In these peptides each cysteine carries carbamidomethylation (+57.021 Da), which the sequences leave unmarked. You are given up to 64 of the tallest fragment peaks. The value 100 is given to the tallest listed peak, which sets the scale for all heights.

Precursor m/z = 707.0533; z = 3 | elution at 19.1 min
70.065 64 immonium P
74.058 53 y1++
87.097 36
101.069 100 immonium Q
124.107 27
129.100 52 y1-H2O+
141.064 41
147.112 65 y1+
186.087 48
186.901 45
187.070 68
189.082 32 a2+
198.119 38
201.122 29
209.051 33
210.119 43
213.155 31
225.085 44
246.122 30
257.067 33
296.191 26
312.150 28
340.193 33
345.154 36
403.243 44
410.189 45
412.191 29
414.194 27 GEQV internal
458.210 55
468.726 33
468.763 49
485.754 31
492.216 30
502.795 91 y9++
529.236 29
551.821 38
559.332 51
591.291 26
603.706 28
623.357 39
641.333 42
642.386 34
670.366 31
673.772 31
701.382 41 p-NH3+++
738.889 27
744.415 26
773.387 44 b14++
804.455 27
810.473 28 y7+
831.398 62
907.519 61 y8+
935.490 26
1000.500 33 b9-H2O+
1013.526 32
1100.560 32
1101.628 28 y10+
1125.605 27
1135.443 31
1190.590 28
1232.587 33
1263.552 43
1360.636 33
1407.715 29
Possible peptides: {"TDGEQVLKFPPPHVIQVSK": "90%"}
PTMs: none
Theoretical neutral mass: 2118.1473 Da
Precursor error: -4.4 ppm
Share of listed intensity explained: 29%
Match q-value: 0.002
Order not fixed by the main ion series: T1-F9, H13-V14, I15-S18

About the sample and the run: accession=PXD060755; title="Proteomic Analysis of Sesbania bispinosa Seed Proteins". Sample conditions: organism: Sesbania bispinosa; material: seed; extract: Tris-HCl buffer extract, ammonium sulfate precipitated, SDS-PAGE in-gel tryptic digest. The protease used was trypsin. What were the spectra measured on? 6540 Q-TOF LC/MS.